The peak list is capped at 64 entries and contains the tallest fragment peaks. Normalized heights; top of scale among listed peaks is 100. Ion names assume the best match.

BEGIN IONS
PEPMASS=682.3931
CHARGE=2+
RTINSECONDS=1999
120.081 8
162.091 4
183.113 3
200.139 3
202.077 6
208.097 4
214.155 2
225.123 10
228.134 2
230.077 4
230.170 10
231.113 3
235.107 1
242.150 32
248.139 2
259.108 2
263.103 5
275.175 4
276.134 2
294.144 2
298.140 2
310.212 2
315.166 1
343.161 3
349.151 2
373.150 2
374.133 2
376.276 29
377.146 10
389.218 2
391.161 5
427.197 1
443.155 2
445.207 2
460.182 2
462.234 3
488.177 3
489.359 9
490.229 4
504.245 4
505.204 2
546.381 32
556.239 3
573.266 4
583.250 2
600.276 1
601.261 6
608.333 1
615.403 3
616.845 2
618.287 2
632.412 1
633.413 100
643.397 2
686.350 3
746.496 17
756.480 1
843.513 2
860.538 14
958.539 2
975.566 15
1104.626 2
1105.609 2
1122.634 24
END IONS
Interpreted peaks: 633.413 = y4, 546.381 = y3, 242.150 = b2, 376.276 = y1, 1122.634 = y8, 746.496 = y5, 975.566 = y7, 860.538 = y6, 377.146 = int FDN, 230.170 = cleaved tag, 225.123 = b2-17, 489.359 = y2, 120.081 = immonium F, 601.261 = b5-17, 391.161 = int QFD, 263.103 = int FD, 230.077 = int DN, 504.245 = b4, 490.229 = int FDNI, 200.139 = int NI-28, 343.161 = int DNI, 615.403 = y4-18, 618.287 = b5, 389.218 = b3, 214.155 = a2, 1105.609 = y8-17, 228.134 = int NI, 616.845 = y9-18^2, 958.539 = y7-17, 843.513 = y6-17, 505.204 = int QFDN, 276.134 = int QF, 248.139 = int QF-28, 1104.626 = y8-18, 600.276 = b5-18, 235.107 = int FD-28, 315.166 = int NIS
Leading candidate: LQFDNISGLK[+229.1629], probability 99%
PTMs: a TMT 6/10/11-plex tag on K10
Formula: C59[13C]4H103N14[15N]O18
Monoisotopic mass: 1362.7710 Da
Precursor mass error: +0.5 ppm

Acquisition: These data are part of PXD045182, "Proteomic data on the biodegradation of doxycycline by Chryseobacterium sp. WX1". The specimen is from Chryseobacterium sp. P567. The sample: strain: WX1; material: cells; time: 24 h; medium: doxycycline degradation medium. The protease here was trypsin. The peptide ions were fragmented by HCD; the mass spectrometer was Orbitrap Exploris 480.